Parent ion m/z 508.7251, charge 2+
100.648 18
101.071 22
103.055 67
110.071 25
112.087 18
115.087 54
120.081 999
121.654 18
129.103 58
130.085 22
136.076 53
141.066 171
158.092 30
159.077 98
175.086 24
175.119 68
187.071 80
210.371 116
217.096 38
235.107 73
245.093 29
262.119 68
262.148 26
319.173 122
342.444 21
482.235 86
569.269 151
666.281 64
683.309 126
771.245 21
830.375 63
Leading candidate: ADFNSYGSR (prob. 99%)
PTMs: none; Molecular formula: C43H61N13O16; Error: -0.3 ppm; Protein match: Aconitate hydratase (acnA, Q0K8F1); Location: 703-711
Ions assigned: 175.119 [y1+], 262.148 [y2+], 319.173 [y3+], 482.235 [y4+], 569.269 [y5+], 683.309 [y6+], 830.375 [y7+], 187.071 [b2+], 158.092 [y1-NH3+], 666.281 [y6-NH3+], 159.077 [a2+], 262.119 [internal FN], 112.087 [Imm-R-NH3], 120.081 [Imm-F], 136.076 [Imm-Y]

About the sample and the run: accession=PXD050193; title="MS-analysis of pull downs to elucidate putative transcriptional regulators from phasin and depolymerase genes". The sample under study is from Cupriavidus necator H16. Experimental condition: strain: Re2058/pCB113 (derived from H16); material: promoter pull-down eluate from crude protein extract; medium: mineral salts medium with canola oil and urea; treatment: promoter DNA pull-down. Enzyme: trypsin. Instrument of acquisition: Q Exactive HF. Peaks come from MaxQuant's processed lists, in which most multiply charged fragments are given as 1+.